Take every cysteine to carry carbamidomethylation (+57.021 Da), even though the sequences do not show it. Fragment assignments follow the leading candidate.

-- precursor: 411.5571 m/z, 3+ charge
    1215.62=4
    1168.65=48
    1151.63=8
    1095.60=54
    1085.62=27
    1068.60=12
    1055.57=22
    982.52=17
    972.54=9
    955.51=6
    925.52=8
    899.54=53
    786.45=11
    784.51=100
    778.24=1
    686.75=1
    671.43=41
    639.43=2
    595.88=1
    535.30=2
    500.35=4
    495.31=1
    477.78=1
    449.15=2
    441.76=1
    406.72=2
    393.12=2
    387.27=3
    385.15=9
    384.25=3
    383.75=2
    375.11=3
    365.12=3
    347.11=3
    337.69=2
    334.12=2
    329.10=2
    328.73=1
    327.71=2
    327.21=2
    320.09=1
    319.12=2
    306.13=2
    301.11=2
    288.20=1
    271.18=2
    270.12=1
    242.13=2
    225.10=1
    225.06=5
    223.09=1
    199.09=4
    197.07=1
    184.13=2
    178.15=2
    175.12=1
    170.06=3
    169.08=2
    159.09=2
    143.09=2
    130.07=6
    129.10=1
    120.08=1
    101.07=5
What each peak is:
288.20  y2 +RL
387.27  y3 +V
500.35  y4 +L
328.73  y5++ +R
784.51  y6 +Q
899.54  y7 +D
1085.62  y8 +W
334.12  b2 +M(ox)W
449.15  b3 +D
271.18  y2-NH3
639.43  y5-NH3
384.25  y6-NH3++
441.76  y7-NH3++
1068.60  y8-NH3
270.12  b2-CH4SO
385.15  b3-CH4SO
306.13  a2
101.07  immonium Q
159.09  immonium W
Candidate: M(ox)WDQRLVRL 99%
Formula: C54H89N17O14S
Organism: Homo sapiens
Measured neutral mass: 1231.649 Da

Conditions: The analysed material came from Homo sapiens. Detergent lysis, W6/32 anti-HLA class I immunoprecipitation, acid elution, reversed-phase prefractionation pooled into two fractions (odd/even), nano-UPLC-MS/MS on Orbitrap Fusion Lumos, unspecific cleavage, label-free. Was there a digestion step? No, the peptides were measured without protease treatment. Note that the instrument was Orbitrap Fusion Lumos.